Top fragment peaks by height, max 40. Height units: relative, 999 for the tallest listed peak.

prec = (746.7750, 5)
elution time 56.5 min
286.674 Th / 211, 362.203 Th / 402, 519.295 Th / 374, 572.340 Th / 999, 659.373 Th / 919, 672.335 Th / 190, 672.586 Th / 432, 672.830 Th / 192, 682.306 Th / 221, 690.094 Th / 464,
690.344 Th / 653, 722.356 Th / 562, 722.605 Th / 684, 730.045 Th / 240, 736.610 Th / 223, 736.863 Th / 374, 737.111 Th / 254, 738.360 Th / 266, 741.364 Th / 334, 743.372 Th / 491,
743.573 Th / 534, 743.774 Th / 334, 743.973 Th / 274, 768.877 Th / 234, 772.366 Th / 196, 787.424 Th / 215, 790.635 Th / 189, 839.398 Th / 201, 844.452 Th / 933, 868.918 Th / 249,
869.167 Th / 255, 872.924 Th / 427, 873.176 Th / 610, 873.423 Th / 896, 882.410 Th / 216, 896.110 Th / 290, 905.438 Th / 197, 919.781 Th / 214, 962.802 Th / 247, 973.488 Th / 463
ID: LKAQQNTDKDAAAHLQTSHKPSAEDAEGQSPLSQK, 60%
Interpreted peaks:
286.674 Th / 211 y5++, 362.203 Th / 402 y3+, 519.295 Th / 374 unassigned, 572.340 Th / 999 y5+, 659.373 Th / 919 y6+, 672.335 Th / 190 unassigned, 672.586 Th / 432 unassigned, 672.830 Th / 192 unassigned, 682.306 Th / 221 unassigned, 690.094 Th / 464 unassigned,
690.344 Th / 653 unassigned, 722.356 Th / 562 unassigned, 722.605 Th / 684 unassigned, 730.045 Th / 240 unassigned, 736.610 Th / 223 unassigned, 736.863 Th / 374 unassigned, 737.111 Th / 254 unassigned, 738.360 Th / 266 b14-NH3++, 741.364 Th / 334 unassigned, 743.372 Th / 491 parent-NH3^5,
743.573 Th / 534 parent-NH3^5 isotope, 743.774 Th / 334 parent-NH3^5 2nd isotope, 743.973 Th / 274 parent-NH3^5 3rd isotope, 768.877 Th / 234 unassigned, 772.366 Th / 196 y15++, 787.424 Th / 215 y7+, 790.635 Th / 189 unassigned, 839.398 Th / 201 unassigned, 844.452 Th / 933 y8+, 868.918 Th / 249 unassigned,
869.167 Th / 255 unassigned, 872.924 Th / 427 unassigned, 873.176 Th / 610 unassigned, 873.423 Th / 896 unassigned, 882.410 Th / 216 unassigned, 896.110 Th / 290 b25+++, 905.438 Th / 197 unassigned, 919.781 Th / 214 b26+++, 962.802 Th / 247 b27+++, 973.488 Th / 463 y9+

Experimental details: Species listed for the study: Homo sapiens and Mus musculus. The enzyme used for digestion was trypsin. The spectra were recorded on Q Exactive.